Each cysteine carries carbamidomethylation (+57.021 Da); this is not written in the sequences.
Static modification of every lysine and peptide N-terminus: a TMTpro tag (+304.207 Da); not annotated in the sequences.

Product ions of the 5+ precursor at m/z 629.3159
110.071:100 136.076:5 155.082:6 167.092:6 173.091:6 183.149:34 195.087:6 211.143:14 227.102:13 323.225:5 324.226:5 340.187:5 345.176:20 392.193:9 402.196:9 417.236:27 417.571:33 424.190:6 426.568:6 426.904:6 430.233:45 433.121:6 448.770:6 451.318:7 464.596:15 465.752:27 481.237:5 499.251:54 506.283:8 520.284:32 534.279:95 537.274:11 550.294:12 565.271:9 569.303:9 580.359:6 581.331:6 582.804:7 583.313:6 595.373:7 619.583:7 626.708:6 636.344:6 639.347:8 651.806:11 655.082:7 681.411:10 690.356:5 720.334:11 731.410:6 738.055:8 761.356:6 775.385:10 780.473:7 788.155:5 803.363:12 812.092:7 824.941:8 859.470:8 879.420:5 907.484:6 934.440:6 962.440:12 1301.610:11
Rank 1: REGPDAHPILAADGHPELGPDGHPGPGTA, high
Modifications: only the fixed ones
Mass error: -3.9 ppm
Share of listed intensity explained: 59%
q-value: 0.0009
Protein: Integrin alpha-7 (ITGA7, Q13683)
Residues: 1153-1181
Species: Homo sapiens
Annotation:
110.071 100 immonium H
136.076 5 ?
155.082 6 GP internal
167.092 6 GH-CO internal
173.091 6 y2-H2O
183.149 34 PI-CO internal
195.087 6 GH internal
211.143 14 PI internal
227.102 13 PE internal
323.225 5 ?
324.226 5 PIL internal
340.187 5 PEL internal
345.176 20 y4
392.193 9 ?
402.196 9 y5
417.236 27 ?
417.571 33 ?
424.190 6 ?
426.568 6 b9^3
426.904 6 b9^3 13C
430.233 45 b5^2
433.121 6 ?
448.770 6 ?
451.318 7 ?
464.596 15 ?
465.752 27 b6^2
481.237 5 y6-H2O
499.251 54 y6
506.283 8 ?
520.284 32 ?
534.279 95 b7^2
537.274 11 ?
550.294 12 ?
565.271 9 ?
569.303 9 ?
580.359 6 ?
581.331 6 PILAAD internal
582.804 7 b8^2
583.313 6 ?
595.373 7 ?
619.583 7 ?
626.708 6 ?
636.344 6 ?
639.347 8 b9^2
651.806 11 ?
655.082 7 ?
681.411 10 ?
690.356 5 ?
720.334 11 ?
731.410 6 b11^2
738.055 8 ?
761.356 6 ?
775.385 10 ?
780.473 7 ?
788.155 5 ?
803.363 12 ?
812.092 7 ?
824.941 8 ?
859.470 8 b5
879.420 5 ?
907.484 6 ?
934.440 6 ?
962.440 12 y11
1301.610 11 y14

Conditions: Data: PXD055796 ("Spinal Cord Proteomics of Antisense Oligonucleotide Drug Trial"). Source organism: Homo sapiens. Experimental condition: run type: fraction series; material: spinal cord tissue; extract: high-pH reversed-phase peptide fraction; fraction: 43. The proteins were cleaved with trypsin. These are HCD spectra acquired on Orbitrap Astral.